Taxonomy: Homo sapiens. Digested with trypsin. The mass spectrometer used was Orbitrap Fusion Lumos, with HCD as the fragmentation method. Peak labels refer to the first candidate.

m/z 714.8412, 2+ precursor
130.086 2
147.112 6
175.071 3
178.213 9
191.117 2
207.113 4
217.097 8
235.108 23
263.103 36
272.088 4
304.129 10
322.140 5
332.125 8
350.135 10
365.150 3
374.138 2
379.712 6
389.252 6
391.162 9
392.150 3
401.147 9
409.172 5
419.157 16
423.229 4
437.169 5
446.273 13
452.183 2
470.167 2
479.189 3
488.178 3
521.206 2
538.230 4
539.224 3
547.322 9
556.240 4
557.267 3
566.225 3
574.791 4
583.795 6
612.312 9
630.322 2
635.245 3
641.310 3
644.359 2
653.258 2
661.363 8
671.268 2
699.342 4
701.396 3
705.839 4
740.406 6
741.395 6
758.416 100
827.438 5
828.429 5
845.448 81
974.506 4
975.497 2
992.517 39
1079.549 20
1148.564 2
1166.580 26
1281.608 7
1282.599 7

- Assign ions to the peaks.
  y(1)	147.112
y(2)	389.252
y(3)	446.273
y(4)	547.322
y(5)	661.363
y(6)	758.416
y(6)^2	379.712
y(7)	845.448
y(7)^2	423.229
y(8)	992.517
y(9)	1079.549
y(10)	1166.580
y(10)^2	583.795
y(11)	1281.608
y(11)^2	641.310
b(2)	263.103
b(3)	350.135
b(4)	437.169
b(6)	671.268
y(1)-NH3	130.086
y(6)-H2O	740.406
y(6)-NH3	741.395
y(7)-H2O	827.438
y(7)-NH3	828.429
y(8)-H2O	974.506
y(8)-NH3	975.497
y(10)-H2O	1148.564
y(10)-H2O^2	574.791
b(3)-H2O	332.125
b(4)-H2O	419.157
b(5)-H2O	566.225
b(6)-H2O	653.258
a(2)	235.108
a(3)	322.140
a(4)	409.172
prec-H2O^2	705.839
internal-SS	175.071
internal-PNTGK[GG]	612.312

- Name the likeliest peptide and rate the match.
  FDSSFSPNTGK[GG]K
ID confidence: very strong, 99%
Other contenders: none